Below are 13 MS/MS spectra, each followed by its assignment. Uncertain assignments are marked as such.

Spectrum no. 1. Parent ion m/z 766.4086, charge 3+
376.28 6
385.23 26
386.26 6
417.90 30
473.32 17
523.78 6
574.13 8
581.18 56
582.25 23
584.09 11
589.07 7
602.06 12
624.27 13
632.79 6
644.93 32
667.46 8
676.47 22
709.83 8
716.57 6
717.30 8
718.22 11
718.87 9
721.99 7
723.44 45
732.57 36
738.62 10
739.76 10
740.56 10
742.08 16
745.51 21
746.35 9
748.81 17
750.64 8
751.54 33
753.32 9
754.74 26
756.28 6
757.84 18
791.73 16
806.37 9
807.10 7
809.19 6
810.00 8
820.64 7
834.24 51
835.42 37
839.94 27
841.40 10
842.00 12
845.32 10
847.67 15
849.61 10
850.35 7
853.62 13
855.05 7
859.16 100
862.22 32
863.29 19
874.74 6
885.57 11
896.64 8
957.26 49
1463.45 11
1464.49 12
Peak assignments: 385.23 y3+; 581.18 y5+; 834.24 y8+; 417.90 y8++; 718.22 y15++; 855.05 y17++; 589.07 b3+; 676.47 b4+; 862.22 b5+; 523.78 b7++; 624.27 b10++; 1463.45 b12+; 732.57 b12++; 809.19 b14++; 859.16 b15++; 957.26 b17++; 723.44 b12-H2O++; 386.26 y3+ isotope; 582.25 y5+ isotope; 863.29 b5+ isotope; 1464.49 b12+ isotope
Putative peptide: (tmt)-PYVSWPSSGGSEPGVPVPLR, strong
Modified residues: a TMT 6/10/11-plex tag on the N-terminus | Organism: Mus musculus | Order taken from the database: P1-V3, P6-S7, S8-G10, S11-E12, P13-G14, P16-V17, P18-R20

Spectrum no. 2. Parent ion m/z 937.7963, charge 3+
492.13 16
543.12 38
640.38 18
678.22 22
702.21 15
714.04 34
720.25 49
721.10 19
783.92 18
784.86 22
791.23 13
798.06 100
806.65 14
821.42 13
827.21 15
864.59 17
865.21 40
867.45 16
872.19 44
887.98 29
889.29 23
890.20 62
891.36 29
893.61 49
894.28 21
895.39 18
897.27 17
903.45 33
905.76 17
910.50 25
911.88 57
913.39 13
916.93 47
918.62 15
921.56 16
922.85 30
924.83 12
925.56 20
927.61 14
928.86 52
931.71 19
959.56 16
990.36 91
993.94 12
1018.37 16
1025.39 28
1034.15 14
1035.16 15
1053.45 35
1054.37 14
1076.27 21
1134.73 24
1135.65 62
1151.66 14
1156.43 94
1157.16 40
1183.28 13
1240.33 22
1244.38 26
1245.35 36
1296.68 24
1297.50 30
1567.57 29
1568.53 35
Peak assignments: 543.12 y5+; 1034.15 y9+; 1244.38 y11+; 492.13 b2+; 678.22 b3+; 791.23 b4+; 890.20 b5+; 1053.45 b6+; 1567.57 b10+; 889.29 b12++; 1134.73 b16++; 1183.28 b17++; 1240.33 b18++; 1296.68 b19++; 1025.39 a6+; 931.71 parent-H2O+++; 891.36 b5+ isotope; 1054.37 b6+ isotope
Putative peptide: (tmt)-YVWLVYEQEQPLSC(cam)DEPILSN, strong
Modified residues: a TMT 6/10/11-plex tag on the N-terminus and carbamidomethylation on C14 | Organism: Mus musculus | Order taken from the database: Y1-V2, E7-Q10, P11-L12, S13-E16, S20-N21

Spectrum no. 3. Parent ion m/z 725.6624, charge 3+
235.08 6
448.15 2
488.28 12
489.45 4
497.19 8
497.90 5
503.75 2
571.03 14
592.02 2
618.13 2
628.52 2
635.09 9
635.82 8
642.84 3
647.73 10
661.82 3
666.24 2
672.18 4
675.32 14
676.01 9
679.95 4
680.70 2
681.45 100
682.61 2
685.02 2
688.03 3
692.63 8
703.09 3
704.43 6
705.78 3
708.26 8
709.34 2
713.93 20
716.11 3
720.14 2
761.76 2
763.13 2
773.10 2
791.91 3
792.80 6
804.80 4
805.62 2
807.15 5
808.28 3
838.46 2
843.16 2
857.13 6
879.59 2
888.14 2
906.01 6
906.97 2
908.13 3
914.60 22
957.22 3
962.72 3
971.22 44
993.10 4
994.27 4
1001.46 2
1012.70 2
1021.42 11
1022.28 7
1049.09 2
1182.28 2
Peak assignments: 235.08 y2+; 592.02 y5+; 1182.28 y10+; 720.14 b5+; 571.03 b8++; 635.09 b9++; 914.60 b14++; 971.22 b15++; 1021.42 b16++; 681.45 b16+++
Putative peptide: (tmt)-ASAFNSWFENAEEDLTD, strong
Modified residues: a TMT 6/10/11-plex tag on the N-terminus | Organism: Mus musculus | Order taken from the database: A1-N5, S6-W7, N10-E12, E13-D14

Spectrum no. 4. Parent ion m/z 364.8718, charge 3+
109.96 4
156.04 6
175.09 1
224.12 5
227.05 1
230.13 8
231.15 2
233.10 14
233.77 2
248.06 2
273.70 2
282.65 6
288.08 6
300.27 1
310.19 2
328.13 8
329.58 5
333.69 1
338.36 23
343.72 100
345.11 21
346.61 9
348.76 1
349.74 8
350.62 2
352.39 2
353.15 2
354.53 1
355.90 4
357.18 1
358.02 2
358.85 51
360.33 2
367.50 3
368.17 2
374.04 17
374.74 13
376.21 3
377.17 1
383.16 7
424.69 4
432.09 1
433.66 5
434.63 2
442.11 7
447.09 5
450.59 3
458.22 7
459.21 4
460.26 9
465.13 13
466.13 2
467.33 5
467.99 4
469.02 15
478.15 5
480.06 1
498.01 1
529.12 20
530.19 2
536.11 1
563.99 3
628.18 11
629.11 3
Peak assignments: 156.04 y1+; 328.13 y3+; 465.13 y4+; 233.10 y4++; 282.65 y5++; 374.74 y7++; 345.11 b1+; 458.22 b2+; 529.12 b3+; 628.18 b4+; 383.16 b5++; 433.66 b6++; 469.02 b7++; 460.26 b7-H2O++; 358.85 parent-H2O+++; 109.96 imm H; 466.13 y4+ isotope; 530.19 b3+ isotope; 629.11 b4+ isotope
Putative peptide: (tmt)-DLAVHTAH, very strong
Modified residues: a TMT 6/10/11-plex tag on the N-terminus | Order taken from the database: none

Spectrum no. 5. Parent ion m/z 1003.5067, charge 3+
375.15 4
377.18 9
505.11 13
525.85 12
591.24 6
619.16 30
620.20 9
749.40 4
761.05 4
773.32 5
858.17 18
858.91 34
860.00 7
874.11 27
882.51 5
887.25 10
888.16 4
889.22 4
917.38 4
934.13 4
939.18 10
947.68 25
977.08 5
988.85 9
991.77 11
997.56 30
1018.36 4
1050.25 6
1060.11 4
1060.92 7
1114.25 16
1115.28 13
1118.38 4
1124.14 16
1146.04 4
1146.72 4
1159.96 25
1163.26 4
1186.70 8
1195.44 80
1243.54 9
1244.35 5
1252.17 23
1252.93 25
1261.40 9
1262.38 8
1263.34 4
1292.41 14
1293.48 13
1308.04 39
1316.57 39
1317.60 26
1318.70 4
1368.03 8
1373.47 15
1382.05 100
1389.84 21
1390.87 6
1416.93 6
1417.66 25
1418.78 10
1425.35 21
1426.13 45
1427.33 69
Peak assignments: 375.15 y3+; 761.05 y6+; 1114.25 y9+; 1261.40 y10+; 858.91 y14++; 1060.92 y17++; 1195.44 y20++; 1252.17 y21++; 1316.57 y22++; 377.18 b1+; 505.11 b2+; 619.16 b3+; 773.32 b5+; 887.25 b6+; 1050.25 b7+; 525.85 b7++; 1163.26 b8+; 1292.41 b9+; 874.11 b13++; 947.68 b14++; 1060.11 b16++; 1124.14 b17++; 1159.96 b18++; 1252.93 b19++; 1382.05 b21++; 1416.93 b22++; 1308.04 b20-H2O++; 591.24 a3+; 620.20 b3+ isotope; 888.16 b6+ isotope; 1115.28 y9+ isotope; 1262.38 y10+ isotope; 1293.48 b9+ isotope
Putative peptide: (tmt)-FQNPGNYLELANRFPQQAWEEAR at M+1, very strong
Modified residues: a TMT 6/10/11-plex tag on the N-terminus | Organism: Mus musculus | Order taken from the database: P4-G5, L10-R13, P15-Q16

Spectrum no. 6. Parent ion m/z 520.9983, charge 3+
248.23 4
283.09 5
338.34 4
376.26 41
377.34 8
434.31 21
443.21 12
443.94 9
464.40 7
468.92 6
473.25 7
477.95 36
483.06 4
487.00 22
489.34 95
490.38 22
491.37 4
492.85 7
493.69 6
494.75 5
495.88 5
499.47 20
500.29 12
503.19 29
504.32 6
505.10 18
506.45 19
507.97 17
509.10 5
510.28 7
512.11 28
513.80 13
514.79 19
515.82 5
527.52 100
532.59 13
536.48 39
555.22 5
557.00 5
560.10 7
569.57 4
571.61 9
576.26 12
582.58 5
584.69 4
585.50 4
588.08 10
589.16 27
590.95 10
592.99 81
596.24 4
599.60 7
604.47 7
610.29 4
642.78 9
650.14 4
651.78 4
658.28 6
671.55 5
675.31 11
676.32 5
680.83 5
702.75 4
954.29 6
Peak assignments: 376.26 y1+; 499.47 b2+; 443.21 b5++; 487.00 b6++; 536.48 b7++; 434.31 b5-H2O++; 477.95 b6-H2O++; 527.52 b7-H2O++; 377.34 y1+ isotope
Putative peptide: (tmt)-LRVMRSVNK(tmt), weak or (tmt)-LTPSGSISVIK(tmt) at M+1, very weak
More than one sequence is compatible with the scan.

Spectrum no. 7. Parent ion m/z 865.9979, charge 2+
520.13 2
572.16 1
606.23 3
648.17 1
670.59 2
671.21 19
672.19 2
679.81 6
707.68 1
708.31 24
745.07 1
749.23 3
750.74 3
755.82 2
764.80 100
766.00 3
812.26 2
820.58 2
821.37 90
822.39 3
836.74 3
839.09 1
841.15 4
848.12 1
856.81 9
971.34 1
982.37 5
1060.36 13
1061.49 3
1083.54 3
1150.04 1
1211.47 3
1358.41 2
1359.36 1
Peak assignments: 520.13 y5+; 749.23 y8+; 1060.36 y11+; 572.16 b3+; 671.21 b4+; 982.37 b7+; 1083.54 b8+; 1211.47 b10+; 856.81 parent-H2O++; 672.19 b4+ isotope; 1061.49 y11+ isotope
Putative peptide: (tmt)-QVDVPTLTGAFGILA, strong
Modified residues: a TMT 6/10/11-plex tag on the N-terminus | Organism: Mus musculus | Order taken from the database: Q1-D3, P5-L7, G9-A10, F11-A15

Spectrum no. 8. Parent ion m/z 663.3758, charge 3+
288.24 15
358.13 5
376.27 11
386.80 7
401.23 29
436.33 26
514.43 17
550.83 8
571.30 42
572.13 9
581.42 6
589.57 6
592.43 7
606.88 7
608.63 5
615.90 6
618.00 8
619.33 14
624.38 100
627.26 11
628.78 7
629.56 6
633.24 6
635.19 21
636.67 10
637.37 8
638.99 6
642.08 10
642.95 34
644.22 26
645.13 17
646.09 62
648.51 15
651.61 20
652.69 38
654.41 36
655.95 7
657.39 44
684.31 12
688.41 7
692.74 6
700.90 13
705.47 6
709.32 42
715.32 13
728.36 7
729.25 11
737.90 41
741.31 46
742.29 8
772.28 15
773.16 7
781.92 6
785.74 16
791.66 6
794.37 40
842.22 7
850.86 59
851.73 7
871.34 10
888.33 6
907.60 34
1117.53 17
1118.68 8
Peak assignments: 288.24 y2+; 401.23 y3+; 514.43 y4+; 571.30 y5+; 684.31 y6+; 741.31 y7+; 1117.53 y10+; 637.37 y12++; 644.22 b4+; 715.32 b5+; 772.28 b6+; 871.34 b7+; 624.38 b10++; 652.69 b11++; 709.32 b12++; 737.90 b13++; 794.37 b14++; 850.86 b15++; 907.60 b16++; 627.26 b4-NH3+; 436.33 b7++ or y8-NH3++; 657.39 parent-H2O+++; 572.13 y5+ isotope; 742.29 y7+ isotope; 773.16 b6+ isotope; 1118.68 y10+ isotope
Putative peptide: (tmt)-VSNNAGVDNFGLGLLLR, very strong
Modified residues: a TMT 6/10/11-plex tag on the N-terminus | Organism: Mus musculus | Order taken from the database: V1-N4, D8-F10

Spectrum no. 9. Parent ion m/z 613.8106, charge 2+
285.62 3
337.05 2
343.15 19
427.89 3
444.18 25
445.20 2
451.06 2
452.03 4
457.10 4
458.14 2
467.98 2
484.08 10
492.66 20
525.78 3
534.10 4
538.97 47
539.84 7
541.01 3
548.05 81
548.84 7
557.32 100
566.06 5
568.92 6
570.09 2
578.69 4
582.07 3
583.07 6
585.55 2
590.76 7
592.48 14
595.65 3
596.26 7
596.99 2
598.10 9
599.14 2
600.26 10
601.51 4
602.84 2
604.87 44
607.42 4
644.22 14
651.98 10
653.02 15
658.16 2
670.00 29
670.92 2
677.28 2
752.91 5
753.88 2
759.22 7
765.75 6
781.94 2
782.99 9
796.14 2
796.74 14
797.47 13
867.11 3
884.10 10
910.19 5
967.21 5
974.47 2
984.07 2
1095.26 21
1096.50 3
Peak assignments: 583.07 y5+; 670.00 y6+; 782.99 y7+; 884.10 y8+; 343.15 b1+; 444.18 b2+; 557.32 b3+; 644.22 b4+; 759.22 b5+; 910.19 b6+; 967.21 b7+; 1095.26 b8+; 566.06 y5-NH3+; 651.98 y6-H2O+; 653.02 y6-NH3+; 867.11 y8-NH3+; 538.97 b3-H2O+; 604.87 parent-H2O++; 445.20 b2+ isotope; 539.84 b3-H2O+ isotope; 670.92 y6+ isotope
Putative peptide: (tmt)-ITISDC(triox)GQL, strong
Modified residues: a TMT 6/10/11-plex tag on the N-terminus and trioxidation on C6 | Organism: Mus musculus | Order taken from the database: none

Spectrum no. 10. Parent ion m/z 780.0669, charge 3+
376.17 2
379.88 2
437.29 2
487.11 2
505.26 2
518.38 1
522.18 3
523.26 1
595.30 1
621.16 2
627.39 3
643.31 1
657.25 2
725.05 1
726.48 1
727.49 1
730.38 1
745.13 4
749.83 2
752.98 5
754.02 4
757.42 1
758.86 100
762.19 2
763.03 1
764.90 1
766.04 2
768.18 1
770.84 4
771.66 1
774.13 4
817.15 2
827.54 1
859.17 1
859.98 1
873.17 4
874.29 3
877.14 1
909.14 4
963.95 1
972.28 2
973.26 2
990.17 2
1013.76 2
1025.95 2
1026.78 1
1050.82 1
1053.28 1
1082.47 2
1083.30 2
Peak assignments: 522.18 y4+; 621.16 y5+; 873.17 y7+; 437.29 y7++; 972.28 y8+; 657.25 b4+; 627.39 b8++; 909.14 b13++; 1082.47 b16++; 774.13 parent-H2O+++; 523.26 y4+ isotope; 874.29 y7+ isotope
Putative peptide: (tmt)-LNSLC(cam)M(ox)AW(diox)LVDHVYAIR, strong
Modified residues: a TMT 6/10/11-plex tag on the N-terminus, carbamidomethylation on C5, oxidation on M6 and dioxidation on W8 | Order taken from the database: L1-L4, C5-W8, D11-H12, Y14-I16

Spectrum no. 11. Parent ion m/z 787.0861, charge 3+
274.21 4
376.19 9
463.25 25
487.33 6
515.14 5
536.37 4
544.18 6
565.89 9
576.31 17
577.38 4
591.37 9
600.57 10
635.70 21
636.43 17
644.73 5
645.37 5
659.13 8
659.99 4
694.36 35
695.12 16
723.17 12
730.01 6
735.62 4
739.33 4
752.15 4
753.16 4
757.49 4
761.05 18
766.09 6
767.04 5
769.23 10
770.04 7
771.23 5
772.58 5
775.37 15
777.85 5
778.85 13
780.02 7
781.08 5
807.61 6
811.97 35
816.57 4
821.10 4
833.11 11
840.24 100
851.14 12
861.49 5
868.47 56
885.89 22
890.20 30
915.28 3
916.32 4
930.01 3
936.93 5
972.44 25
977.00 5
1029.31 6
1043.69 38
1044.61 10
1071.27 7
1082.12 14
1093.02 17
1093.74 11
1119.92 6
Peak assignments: 274.21 y2+; 544.18 y5+; 972.44 y9+; 536.37 y10++; 565.89 b9++; 694.36 b12++; 723.17 b13++; 1043.69 b19++; 1093.02 b20++; 600.57 b10-H2O++; 659.13 y6+ or b4+; 851.14 y17++ or b15++
Putative peptide: (tmt)-QETAASLVTSAVGQQN(deam)GNVVR, strong
Modified residues: a TMT 6/10/11-plex tag on the N-terminus and deamidation on N16 | Organism: Mus musculus | Order taken from the database: Q1-T9, S10-A11, Q14-N16, G17-V19

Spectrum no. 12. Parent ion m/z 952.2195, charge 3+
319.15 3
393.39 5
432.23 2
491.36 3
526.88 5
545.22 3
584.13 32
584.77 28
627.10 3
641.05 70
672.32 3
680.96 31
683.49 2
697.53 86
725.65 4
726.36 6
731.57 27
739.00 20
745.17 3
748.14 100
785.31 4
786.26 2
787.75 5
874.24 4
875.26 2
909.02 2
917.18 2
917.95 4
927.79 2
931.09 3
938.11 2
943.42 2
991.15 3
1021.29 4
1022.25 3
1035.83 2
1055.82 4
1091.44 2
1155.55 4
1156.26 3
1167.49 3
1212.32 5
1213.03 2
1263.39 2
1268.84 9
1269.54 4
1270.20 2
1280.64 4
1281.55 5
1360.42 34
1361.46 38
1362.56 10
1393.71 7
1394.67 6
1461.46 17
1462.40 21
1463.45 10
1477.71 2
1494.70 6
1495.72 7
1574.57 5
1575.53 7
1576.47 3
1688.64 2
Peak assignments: 545.22 y5+; 745.17 y7+; 874.24 y8+; 1021.29 y9+; 1263.39 y11+; 1360.42 y12+; 680.96 y12++; 1461.46 y13+; 731.57 y13++; 1574.57 y14+; 785.31 b3+; 491.36 b5++; 526.88 b6++; 1167.49 b7+; 584.13 b7++; 1280.64 b8+; 641.05 b8++; 1393.71 b9+; 697.53 b9++; 1494.70 b10+; 748.14 b10++; 991.15 b14++; 1091.44 b16++; 1155.55 b17++; 1268.84 b19++; 1477.71 b10-NH3+; 739.00 b10-H2O++; 786.26 b3+ isotope; 875.26 y8+ isotope; 1394.67 b9+ isotope; 1495.72 b10+ isotope; 1575.53 y14+ isotope
Putative peptide: (tmt)-K(tmt)VVPVADIITPNQFEAELLSGR, very strong
Modified residues: a TMT 6/10/11-plex tag on the N-terminus and a TMT 6/10/11-plex tag on K1 | Organism: Mus musculus | Order taken from the database: K1-V3, P4-V5, N12-Q13, S20-R22

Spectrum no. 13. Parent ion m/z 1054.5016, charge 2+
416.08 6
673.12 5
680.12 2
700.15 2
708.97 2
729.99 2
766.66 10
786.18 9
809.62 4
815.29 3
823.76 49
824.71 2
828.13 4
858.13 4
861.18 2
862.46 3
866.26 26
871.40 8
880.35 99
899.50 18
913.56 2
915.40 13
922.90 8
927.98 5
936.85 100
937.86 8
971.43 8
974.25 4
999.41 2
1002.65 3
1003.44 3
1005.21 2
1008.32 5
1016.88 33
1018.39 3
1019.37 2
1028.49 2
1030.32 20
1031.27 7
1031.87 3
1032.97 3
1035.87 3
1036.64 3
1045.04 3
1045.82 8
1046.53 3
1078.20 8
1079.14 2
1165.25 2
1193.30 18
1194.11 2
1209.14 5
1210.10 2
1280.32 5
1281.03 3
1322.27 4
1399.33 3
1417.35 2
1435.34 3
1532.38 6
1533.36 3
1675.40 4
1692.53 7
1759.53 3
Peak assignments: 828.13 y7+; 915.40 y8+; 1078.20 y9+; 1209.14 y10+; 1322.27 y11+; 1435.34 y12+; 1692.53 y14+; 416.08 b2+; 786.18 b5+; 899.50 b6+; 1030.32 b7+; 1193.30 b8+; 1280.32 b9+; 1532.38 b11+; 766.66 b11++; 823.76 b12++; 1759.53 b13+; 880.35 b13++; 936.85 b14++; 1016.88 b15++; 1675.40 y14-NH3+; 1399.33 b10-H2O+; 1031.27 b7+ isotope; 1079.14 y9+ isotope; 1194.11 b8+ isotope; 1210.10 y10+ isotope; 1533.36 b11+ isotope
Putative peptide: (tmt)-ADQELLMYSHDNIIC(cam)G, very strong
Modified residues: a TMT 6/10/11-plex tag on the N-terminus and carbamidomethylation on C15 | Organism: Mus musculus | Order taken from the database: A1-D2, Q3-E4, H10-D11

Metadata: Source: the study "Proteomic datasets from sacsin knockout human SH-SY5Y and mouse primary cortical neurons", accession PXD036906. The sample was sourced from Mus musculus. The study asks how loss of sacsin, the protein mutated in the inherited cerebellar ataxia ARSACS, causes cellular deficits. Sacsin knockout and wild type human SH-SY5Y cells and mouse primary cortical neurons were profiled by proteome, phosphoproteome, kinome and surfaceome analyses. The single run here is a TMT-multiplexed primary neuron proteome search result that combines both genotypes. Proteolytic enzyme: trypsin. The fragments were produced by CID. Fragments were measured at unit resolution, so match them within 0.5 m/z.